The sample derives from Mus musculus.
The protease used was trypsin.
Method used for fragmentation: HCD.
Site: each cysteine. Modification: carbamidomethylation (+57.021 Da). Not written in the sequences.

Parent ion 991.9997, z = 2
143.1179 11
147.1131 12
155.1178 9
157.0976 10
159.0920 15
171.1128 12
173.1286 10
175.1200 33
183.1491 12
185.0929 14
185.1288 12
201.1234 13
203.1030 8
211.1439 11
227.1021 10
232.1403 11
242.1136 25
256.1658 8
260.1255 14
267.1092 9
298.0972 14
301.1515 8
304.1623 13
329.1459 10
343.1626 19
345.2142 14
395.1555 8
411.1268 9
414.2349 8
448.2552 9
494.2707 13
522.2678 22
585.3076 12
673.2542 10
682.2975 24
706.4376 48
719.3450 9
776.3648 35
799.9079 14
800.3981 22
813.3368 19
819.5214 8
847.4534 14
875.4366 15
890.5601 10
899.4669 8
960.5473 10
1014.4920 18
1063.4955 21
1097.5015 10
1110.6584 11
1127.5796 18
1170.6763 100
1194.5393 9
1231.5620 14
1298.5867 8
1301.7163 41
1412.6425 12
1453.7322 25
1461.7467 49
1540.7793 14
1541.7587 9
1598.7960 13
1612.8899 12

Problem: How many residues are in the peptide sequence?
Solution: Residues: 17.

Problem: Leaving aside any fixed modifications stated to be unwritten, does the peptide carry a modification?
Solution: No modification to report.

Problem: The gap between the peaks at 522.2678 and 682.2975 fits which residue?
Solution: Observed 160.0297, residue mass 160.0306, matched to cysteine (C) with carbamidomethylation.

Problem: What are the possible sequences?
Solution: IAAEHCMPLLTSLLEER
Est. probability: 90%
Not ruled out: none

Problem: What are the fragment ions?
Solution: 175.1200: y1, 185.1288: b2, 256.1658: b3, 304.1623: y2, 494.2707: a5, 522.2678: b5, 682.2975: b6, 799.9079: y13++, 813.3368: b7, 847.4534: y7, 1170.6763: y10, 1301.7163: y11, 1461.7467: y12, 1598.7960: y13

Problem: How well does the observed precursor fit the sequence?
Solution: Using the theoretical m/z of 992.0055, one obtains an error of -5.9 ppm.

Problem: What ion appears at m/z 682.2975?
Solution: m/z 682.2975 corresponds to b6, i.e. the first 6 residues (IAAEHC), charge 1+.